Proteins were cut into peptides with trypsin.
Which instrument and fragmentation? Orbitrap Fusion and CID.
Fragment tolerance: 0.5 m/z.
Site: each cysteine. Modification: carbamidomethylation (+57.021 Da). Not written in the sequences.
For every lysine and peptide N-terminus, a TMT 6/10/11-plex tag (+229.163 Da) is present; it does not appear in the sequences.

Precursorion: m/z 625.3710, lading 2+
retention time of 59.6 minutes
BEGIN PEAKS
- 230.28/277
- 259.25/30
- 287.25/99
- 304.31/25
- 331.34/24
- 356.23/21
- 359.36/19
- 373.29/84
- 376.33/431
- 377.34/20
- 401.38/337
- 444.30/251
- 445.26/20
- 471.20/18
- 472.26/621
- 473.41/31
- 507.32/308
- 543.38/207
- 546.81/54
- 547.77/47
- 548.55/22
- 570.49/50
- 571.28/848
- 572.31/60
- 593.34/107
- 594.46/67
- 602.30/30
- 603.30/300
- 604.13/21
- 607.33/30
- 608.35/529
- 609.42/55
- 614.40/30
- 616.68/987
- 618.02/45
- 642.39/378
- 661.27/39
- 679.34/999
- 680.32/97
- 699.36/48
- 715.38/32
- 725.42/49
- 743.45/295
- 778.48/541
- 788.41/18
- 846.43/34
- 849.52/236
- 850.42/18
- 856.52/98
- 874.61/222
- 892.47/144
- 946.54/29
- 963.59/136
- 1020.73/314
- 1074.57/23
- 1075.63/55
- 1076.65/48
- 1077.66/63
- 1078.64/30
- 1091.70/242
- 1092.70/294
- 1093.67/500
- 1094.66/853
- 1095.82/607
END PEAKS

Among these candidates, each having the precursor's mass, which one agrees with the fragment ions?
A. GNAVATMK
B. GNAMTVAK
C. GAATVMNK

Answer: A, GNAVATMK. Tally of matched b and y ions: 14 for A, 10 for B and 5 for C.

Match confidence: 99%
Assigned peaks:
| m/z | ion |
|---|---|
| 679.34 | y4 |
| 616.68 | p-H2O^2+ |
| 571.28 | b4 |
| 472.26 | b3 |
| 778.48 | y5 |
| 608.35 | y3 |
| 376.33 | y1 |
| 642.39 | b5 |
| 401.38 | b2 |
| 507.32 | y2 |
| 743.45 | b6 |
| 444.30 | a3 |
| 849.52 | y6 |
| 874.61 | b7 |
| 543.38 | a4 |
| 963.59 | y7 |
| 287.25 | b1 |
| 856.52 | b7-H2O |
| 680.32 | y4 13C |
| 373.29 | a2 |
| 572.31 | b4 13C |
| 609.42 | y3 13C |
| 725.42 | b6-H2O |
| 473.41 | b3 13C |
| 259.25 | a1 |
| 614.40 | a5 |
| 946.54 | y7-NH3 |
| 377.34 | y1 13C |
| 850.42 | y6 13C |